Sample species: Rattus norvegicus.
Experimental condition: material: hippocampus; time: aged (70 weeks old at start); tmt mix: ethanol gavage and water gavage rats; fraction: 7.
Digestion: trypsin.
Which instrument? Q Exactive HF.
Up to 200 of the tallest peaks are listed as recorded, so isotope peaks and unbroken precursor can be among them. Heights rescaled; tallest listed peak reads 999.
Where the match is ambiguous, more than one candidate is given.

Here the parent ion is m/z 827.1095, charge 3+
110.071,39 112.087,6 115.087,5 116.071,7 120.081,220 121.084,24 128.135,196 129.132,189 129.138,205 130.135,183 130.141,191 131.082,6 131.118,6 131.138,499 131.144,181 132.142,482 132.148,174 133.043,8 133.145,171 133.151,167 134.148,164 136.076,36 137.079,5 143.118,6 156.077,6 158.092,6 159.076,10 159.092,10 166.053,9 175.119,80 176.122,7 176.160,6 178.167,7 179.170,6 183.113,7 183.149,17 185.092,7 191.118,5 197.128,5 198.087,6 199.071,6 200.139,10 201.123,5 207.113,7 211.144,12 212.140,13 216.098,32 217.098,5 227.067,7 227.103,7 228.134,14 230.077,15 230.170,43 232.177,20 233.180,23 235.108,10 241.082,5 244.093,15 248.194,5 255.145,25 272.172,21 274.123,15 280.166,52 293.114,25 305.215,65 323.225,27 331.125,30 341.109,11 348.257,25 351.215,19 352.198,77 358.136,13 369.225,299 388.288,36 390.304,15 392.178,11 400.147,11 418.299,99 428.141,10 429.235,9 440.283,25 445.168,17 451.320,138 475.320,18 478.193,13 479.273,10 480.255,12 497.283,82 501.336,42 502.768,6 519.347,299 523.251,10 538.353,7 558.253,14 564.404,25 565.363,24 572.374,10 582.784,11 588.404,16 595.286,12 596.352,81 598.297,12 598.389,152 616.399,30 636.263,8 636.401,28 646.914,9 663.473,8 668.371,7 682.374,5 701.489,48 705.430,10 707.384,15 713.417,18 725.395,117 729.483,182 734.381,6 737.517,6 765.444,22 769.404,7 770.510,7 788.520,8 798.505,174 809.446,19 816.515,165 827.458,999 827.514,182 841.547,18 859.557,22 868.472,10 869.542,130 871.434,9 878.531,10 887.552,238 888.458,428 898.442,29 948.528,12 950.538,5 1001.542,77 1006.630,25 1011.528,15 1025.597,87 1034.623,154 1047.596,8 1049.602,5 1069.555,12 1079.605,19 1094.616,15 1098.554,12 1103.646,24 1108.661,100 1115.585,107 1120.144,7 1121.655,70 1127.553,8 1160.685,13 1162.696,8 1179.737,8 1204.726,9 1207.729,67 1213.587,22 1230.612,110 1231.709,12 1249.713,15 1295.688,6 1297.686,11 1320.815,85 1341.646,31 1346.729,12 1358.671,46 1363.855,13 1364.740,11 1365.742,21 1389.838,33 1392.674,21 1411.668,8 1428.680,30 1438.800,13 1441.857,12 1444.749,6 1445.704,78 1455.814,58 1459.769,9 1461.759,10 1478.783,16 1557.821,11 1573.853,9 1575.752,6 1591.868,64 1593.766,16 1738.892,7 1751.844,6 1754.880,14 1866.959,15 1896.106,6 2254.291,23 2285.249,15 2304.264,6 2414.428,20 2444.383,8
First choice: [TMTpro]-LTPISAFSQDNIYEVQPPR (0.99)
PTMs: a TMTpro tag on the N-terminus | Elemental formula: C106[13C]7H176N26[15N]2O34 | Error: -0.5 ppm | Intensity explained: 71% | Backbone bonds with an ion: 18 of 18 | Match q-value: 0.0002 | Protein: FIG4 phosphoinositide 5-phosphatase (Fig4, A6KTC8) | Location: 849-867 | Protein's organism: Rattus norvegicus | Neutral mass: 2478.307 Da | Residues whose order the peaks leave open: none
Annotated peaks:
- imm. R-17, 112.087
- imm. F, 120.081
- imm. F iso1, 121.084
- tag reporter, 128.135
- tag reporter, 129.132
- tag reporter, 129.138
- tag reporter, 130.135
- tag reporter, 130.141
- internal SA-28, 131.082
- tag reporter, 131.138
- tag reporter, 131.144
- tag reporter, 132.142
- tag reporter, 132.148
- tag reporter, 133.145
- tag reporter, 133.151
- tag reporter, 134.148
- imm. Y, 136.076
- imm. Y iso1, 137.079
- y1-17, 158.092
- internal SA, 159.076
- y1, 175.119
- y1 iso1, 176.122
- internal IS-18, 183.113
- internal PI-28, 183.149
- internal SQ-18, 198.087
- internal NI-28, 200.139
- internal IS, 201.123
- internal FS-28, 207.113
- internal PI, 211.144
- internal SQ, 216.098
- internal FS-18, 217.098
- internal NI, 228.134
- internal DN, 230.077
- internal FS, 235.108
- internal QD, 244.093
- y2-17, 255.145
- y2, 272.172
- internal YE, 293.114
- cleaved tag, 305.215
- internal SQD, 331.125
- y3-18, 351.215
- y3-17, 352.198
- internal QDN, 358.136
- y3, 369.225
- a1, 390.304
- b1, 418.299
- internal SQDN, 445.168
- internal FSQD, 478.193
- y4-18, 479.273
- y4-17, 480.255
- y4, 497.283
- b2-18, 501.336
- b2, 519.347
- a3, 588.404
- y5, 596.352
- b3-18, 598.389
- b3, 616.399
- a4, 701.489
- y6-18, 707.384
- y6, 725.395
- b4, 729.483
- a5, 788.520
- b5-18, 798.505
- b5, 816.515
- a6, 859.557
- b6-18, 869.542
- y7-17, 871.434
- b6, 887.552
- y7, 888.458
- y8, 1001.542
- a7, 1006.630
- b7, 1034.623
- y9-17, 1098.554
- b8-18, 1103.646
- y9, 1115.585
- b8, 1121.655
- y10-17, 1213.587
- y10, 1230.612
- b9-18, 1231.709
- b9, 1249.713
- y11-17, 1341.646
- b10-18, 1346.729
- y11, 1358.671
- b10, 1364.740
- y12-17, 1428.680
- y12, 1445.704
- b11-17, 1461.759
- b11, 1478.783
- b12-18, 1573.853
- y13-17, 1575.752
- b12, 1591.868
- b14-17, 1866.959